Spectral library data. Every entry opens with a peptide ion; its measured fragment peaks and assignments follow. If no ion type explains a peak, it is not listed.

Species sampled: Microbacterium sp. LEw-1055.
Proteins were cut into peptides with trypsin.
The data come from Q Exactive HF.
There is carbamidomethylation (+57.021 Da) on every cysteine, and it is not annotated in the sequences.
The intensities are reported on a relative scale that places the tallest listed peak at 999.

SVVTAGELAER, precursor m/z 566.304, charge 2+
86.097 355 immonium L/I
159.113 999 a2
175.119 359 y1
187.108 707 b2
674.347 145 y6
745.377 270 y7
846.427 177 y8
945.503 161 y9
Confidence: high, 99%